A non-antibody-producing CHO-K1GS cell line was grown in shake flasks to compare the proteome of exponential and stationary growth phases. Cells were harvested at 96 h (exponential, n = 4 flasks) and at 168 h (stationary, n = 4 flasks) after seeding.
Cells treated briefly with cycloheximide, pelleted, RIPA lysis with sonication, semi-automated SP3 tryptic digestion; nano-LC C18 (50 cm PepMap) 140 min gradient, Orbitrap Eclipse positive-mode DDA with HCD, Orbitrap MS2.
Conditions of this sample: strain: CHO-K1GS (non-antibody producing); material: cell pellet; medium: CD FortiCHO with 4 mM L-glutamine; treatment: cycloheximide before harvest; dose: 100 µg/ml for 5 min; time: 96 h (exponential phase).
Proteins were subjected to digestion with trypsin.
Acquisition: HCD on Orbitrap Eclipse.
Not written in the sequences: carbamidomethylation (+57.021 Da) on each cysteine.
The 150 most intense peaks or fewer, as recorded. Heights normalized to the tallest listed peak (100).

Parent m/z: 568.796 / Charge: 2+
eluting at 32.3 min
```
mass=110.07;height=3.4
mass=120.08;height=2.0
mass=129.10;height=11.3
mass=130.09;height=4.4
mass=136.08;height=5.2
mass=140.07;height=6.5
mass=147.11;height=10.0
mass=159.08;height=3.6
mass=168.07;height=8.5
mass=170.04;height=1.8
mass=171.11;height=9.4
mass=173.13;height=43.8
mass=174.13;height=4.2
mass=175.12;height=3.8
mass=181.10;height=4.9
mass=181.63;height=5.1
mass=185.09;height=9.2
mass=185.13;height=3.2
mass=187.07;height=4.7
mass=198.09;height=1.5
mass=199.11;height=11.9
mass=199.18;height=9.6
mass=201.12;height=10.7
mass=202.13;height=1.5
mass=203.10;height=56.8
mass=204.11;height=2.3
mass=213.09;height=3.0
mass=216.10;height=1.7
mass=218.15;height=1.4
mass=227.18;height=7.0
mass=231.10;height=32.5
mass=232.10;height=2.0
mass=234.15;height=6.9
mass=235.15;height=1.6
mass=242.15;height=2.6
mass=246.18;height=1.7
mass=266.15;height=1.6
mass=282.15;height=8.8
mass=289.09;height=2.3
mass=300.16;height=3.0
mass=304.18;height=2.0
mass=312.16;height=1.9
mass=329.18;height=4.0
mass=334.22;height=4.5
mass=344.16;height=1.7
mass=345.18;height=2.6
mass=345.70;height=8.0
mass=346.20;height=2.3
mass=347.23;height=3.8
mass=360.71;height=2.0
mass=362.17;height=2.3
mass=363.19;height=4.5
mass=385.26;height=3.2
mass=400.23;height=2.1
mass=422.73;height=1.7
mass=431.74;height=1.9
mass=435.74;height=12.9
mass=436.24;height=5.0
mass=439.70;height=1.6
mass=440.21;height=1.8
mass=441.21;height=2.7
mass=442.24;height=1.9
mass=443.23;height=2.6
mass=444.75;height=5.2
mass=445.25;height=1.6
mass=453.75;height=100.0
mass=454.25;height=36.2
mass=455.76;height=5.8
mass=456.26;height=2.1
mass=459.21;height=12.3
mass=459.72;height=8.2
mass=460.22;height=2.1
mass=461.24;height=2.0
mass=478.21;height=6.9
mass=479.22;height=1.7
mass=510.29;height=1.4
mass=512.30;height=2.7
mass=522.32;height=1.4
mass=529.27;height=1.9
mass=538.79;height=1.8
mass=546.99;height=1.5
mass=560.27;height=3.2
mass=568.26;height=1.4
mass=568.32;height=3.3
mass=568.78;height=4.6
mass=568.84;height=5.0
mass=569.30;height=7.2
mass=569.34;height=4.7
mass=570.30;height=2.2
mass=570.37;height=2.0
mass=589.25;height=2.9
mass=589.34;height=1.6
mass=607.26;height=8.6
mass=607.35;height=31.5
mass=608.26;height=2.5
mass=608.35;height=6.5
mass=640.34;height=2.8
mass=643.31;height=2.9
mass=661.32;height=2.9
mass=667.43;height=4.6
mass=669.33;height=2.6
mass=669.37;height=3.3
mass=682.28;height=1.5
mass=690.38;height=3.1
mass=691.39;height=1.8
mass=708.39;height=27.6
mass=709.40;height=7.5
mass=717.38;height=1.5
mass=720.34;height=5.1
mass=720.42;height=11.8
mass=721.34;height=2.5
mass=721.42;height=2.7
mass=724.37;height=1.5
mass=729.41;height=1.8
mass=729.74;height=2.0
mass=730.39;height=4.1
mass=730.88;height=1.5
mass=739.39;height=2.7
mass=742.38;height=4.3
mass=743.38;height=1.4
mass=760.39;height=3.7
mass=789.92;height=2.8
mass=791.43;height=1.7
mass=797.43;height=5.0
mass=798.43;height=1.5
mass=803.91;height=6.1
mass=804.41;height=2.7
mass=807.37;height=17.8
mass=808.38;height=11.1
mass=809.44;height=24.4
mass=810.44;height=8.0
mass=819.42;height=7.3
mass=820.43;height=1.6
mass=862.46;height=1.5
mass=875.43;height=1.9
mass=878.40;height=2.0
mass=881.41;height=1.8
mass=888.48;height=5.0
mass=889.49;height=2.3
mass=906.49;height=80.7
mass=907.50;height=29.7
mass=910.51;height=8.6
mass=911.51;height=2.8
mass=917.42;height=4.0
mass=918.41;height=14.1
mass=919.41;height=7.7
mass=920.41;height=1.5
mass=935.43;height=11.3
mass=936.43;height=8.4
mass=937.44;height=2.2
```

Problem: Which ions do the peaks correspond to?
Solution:
* 453.75 = y8(2+)
* 906.49 = y8
* 203.10 = a2
* 173.13 = internal-TV-CO
* 454.25 = y8(2+) iso1
* 231.10 = b2
* 607.35 = y5
* 907.50 = y8 iso1
* 708.39 = y6
* 809.44 = y7
* 199.11 = internal-PT
* 129.10 = y1-H2O
* 201.12 = internal-TV
* 147.11 = y1
* 171.11 = internal-PT-CO
* 345.70 = y6-H2O(2+)
* 810.44 = y7 iso1
* 709.40 = y6 iso1
* 608.35 = y5 iso1
* 444.75 = y8-H2O(2+)
* 136.08 = Imm-Y
* 888.48 = y8-H2O
* 181.10 = internal-PT-H2O
* 130.09 = y1-NH3
* 174.13 = internal-TV-CO iso1
* 347.23 = y3
* 560.27 = internal-PTTPY
* 690.38 = y6-H2O
* 300.16 = a3
* 213.09 = b2-H2O
* 661.32 = internal-PTTPYT
* 889.49 = y8-H2O iso1
* 362.17 = internal-TPY
* 346.20 = y6-H2O(2+) iso1
* 204.11 = a2 iso1
* 304.18 = y5(2+)
* 461.24 = internal-PYTV
* 232.10 = b2 iso1
* 691.39 = y6-H2O iso1
* 246.18 = y2
* 344.16 = internal-TPY-H2O
* 791.43 = y7-H2O
* 445.25 = y8-H2O(2+) iso1
* 589.34 = y5-H2O
* 202.13 = internal-TV iso1
* 510.29 = y4

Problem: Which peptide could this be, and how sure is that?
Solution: {"TEPTTPYTVK": "99%"}